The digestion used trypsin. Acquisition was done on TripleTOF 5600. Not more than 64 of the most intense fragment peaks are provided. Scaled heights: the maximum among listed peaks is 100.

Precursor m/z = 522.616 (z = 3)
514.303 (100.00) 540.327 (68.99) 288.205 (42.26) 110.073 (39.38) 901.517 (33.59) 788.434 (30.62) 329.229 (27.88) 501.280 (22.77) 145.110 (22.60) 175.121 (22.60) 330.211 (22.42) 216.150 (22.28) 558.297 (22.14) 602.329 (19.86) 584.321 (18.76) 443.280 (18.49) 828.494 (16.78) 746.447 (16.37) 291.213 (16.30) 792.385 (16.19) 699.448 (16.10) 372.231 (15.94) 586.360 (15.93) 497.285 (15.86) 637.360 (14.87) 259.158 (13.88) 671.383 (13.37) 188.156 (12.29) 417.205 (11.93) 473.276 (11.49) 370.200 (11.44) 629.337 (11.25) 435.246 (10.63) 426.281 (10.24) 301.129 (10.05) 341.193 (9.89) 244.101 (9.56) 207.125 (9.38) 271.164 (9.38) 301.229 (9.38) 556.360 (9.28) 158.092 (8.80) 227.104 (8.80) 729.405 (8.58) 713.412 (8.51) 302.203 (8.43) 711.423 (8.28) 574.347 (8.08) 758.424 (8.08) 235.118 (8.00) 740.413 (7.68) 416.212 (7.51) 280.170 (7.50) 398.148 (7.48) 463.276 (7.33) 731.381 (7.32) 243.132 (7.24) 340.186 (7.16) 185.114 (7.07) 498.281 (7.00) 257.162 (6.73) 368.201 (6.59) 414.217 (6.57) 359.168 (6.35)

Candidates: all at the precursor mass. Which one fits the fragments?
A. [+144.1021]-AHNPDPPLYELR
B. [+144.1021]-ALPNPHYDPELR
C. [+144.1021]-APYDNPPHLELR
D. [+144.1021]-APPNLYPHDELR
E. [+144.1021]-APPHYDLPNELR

B

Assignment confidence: very strong
Ions assigned: 110.073 [immonium H]; 145.110 [cleaved tag]; 158.092 [y1-NH3]; 175.121 [y1]; 188.156 [a1]; 216.150 [b1]; 288.205 [y2]; 329.229 [b2]; 340.186 [internal-PEL]; 426.281 [b3]; 514.303 [y4]; 540.327 [b4]; 629.337 [y5]; 792.385 [y6]